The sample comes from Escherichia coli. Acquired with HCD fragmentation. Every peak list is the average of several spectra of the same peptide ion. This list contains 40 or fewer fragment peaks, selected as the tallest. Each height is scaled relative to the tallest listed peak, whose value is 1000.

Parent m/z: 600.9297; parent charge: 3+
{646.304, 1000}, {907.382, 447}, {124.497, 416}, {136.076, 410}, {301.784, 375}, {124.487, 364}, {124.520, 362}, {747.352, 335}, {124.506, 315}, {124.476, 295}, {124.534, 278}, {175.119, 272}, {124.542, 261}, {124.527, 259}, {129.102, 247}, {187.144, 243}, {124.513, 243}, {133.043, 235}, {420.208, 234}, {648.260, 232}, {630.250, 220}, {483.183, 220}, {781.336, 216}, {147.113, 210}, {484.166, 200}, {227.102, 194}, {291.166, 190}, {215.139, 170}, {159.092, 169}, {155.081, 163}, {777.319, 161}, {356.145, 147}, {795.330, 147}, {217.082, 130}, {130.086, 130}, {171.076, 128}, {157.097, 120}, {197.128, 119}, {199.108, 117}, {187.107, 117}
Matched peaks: 129.102 [y1-H2O]; 130.086 [y1-NH3]; 133.043 [immonium C(cam)]; 147.113 [y1]; 291.166 [y3]; 356.145 [internal PEE]; 420.208 [y4]; 483.183 [b5-H2O]; 484.166 [b5-NH3]; 630.250 [b6-H2O]; 646.304 [y6]; 648.260 [b6]; 747.352 [y7]; 777.319 [b7-H2O]; 795.330 [b7]; 907.382 [y8]
Proposed sequence: QAEGDFFVC[Carbamidomethyl]TPEEGSK
Probability: 99%
Runners-up: n/a
Elemental formula: C77H113N19O29S | Share of listed intensity explained: 43% | Protein's organism: Escherichia coli